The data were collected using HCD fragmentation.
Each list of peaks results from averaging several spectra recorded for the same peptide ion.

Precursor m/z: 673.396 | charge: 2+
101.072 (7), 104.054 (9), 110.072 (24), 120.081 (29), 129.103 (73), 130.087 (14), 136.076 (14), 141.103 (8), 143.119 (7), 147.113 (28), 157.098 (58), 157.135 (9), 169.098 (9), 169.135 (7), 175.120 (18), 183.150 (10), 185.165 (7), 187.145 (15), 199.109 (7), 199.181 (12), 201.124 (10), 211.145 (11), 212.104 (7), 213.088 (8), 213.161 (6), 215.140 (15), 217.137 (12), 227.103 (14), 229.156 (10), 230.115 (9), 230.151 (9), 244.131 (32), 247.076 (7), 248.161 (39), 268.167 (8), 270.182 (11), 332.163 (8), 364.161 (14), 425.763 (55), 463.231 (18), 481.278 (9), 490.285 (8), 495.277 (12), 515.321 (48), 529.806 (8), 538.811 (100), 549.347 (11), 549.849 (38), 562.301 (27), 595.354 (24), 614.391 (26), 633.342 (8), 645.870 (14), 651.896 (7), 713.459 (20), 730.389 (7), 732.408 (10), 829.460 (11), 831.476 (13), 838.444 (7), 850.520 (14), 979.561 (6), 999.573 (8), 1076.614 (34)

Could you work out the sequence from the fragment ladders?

The precursor ion (m/z 673.396, charge 2+) has a neutral mass of 1344.777 Da.

y ions read from the C-terminal end; the starting point is water plus a proton (19.018):
y1 147.113: +128.095 = K
y2 248.161: +101.048 = T
y? 515.321: +267.160 = a stretch of undetermined residues
y? 614.391: +99.070 = V
y? 713.459: +99.068 = V
y? 850.520: +137.061 = H
y? 979.561: +129.041 = E
y? 1076.614: +97.053 = P
The gap from the last y ion to the whole peptide (MH+) is 269.17, which corresponds to a gap that could be L/I + R

b series, reading in from the N-terminus, initial value a proton (1.007):
b? 157.098: +156.091 = a gap that could be R, or G + V
b? 270.182: +113.084 = L/I
b? 633.342: +363.160 = a stretch of undetermined residues
b? 732.408: +99.066 = V
b? 831.476: +99.068 = V
b? 999.573: +168.097 = a gap that could be A + P
Remainder from the last b ion to MH+ minus water: 328.20 = a stretch of undetermined residues

Between the cleavages of b 999.573 and y 248.161, by the precursor mass: 99.06 = V

Putting the steps together: <156.091>LPEHVV<168.097>VTK. This is not a full sequence. Any L could be I.

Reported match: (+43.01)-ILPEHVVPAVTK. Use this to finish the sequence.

(+43.01)-I weighs 156.090, for the gap of 156.091.
PA weighs 168.090, for the gap of 168.097.
The peptide's calculated mass is 1344.777 Da.

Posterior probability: 99%
Ions assigned: 538.811 is y10^2+, 129.103 is a1, 157.098 is b1, 425.763 is y8^2+, 515.321 is y5, 248.161 is y2, 1076.614 is y10, 147.113 is y1, 562.301 is int(PEHVV), 614.391 is y6, 110.072 is Imm-H, 595.354 is y11^2+, 713.459 is y7, 463.231 is int(PEHV), 130.087 is y1-NH3, 850.520 is y8, 364.161 is int(PEH), 227.103 is int(PE), 831.476 is b7, 270.182 is b2, 211.145 is int(LP), 201.124 is int(VT), 732.408 is b6, 183.150 is int(LP-CO), 169.098 is int(PA), 230.151 is y2-H2O, 481.278 is y9-H2O^2+, 141.103 is int(PA-CO), 529.806 is y10-H2O^2+, 490.285 is y9^2+, 999.573 is b9, 633.342 is b5, 268.167 is int(VPA), 199.109 is int(PE-CO), 979.561 is y9